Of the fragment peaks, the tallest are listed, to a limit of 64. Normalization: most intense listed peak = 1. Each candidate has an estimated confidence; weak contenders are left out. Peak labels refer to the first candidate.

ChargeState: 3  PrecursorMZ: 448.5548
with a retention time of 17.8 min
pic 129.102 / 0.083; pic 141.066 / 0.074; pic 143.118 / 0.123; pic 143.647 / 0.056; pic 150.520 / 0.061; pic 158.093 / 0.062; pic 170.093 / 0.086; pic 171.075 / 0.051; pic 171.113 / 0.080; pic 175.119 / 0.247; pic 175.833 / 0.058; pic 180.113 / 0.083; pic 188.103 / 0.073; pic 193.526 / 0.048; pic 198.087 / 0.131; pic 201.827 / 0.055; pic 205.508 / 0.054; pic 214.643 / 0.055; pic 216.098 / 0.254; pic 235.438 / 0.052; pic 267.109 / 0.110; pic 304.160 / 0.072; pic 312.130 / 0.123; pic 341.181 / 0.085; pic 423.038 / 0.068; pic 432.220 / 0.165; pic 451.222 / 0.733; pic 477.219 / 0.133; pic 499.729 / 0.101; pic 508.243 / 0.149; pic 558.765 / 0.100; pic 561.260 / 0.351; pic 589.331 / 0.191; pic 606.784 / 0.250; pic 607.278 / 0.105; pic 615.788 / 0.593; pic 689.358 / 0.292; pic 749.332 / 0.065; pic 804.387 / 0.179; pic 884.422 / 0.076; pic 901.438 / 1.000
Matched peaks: y1 at 175.119, y2 at 304.160, y3 at 432.220, y4 at 561.260, y5 at 689.358, y6 at 804.387, y7 at 901.438, y7^2+ at 451.222, y8^2+ at 508.243, y9^2+ at 558.765, y11^2+ at 615.788, b2 at 171.113, y1-17 at 158.093, y8-17^2+ at 499.729, y11-18^2+ at 606.784, y11-17^2+ at 607.278, a2 at 143.118, int TN-28 at 188.103, int TN-18 at 198.087, int TN at 216.098, int PDK at 341.181
Peptide candidates:
1. LGGTNPDKEQER [confident]
Calculated monoisotopic mass: 1342.6477 Da; Mass error: -3.8 ppm; Matched intensity: 77%; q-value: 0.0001; Organism: Marchantia polymorpha

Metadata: Species sampled: Marchantia polymorpha. Digested with trypsin. Run on Orbitrap Exploris 480, fragmented with HCD.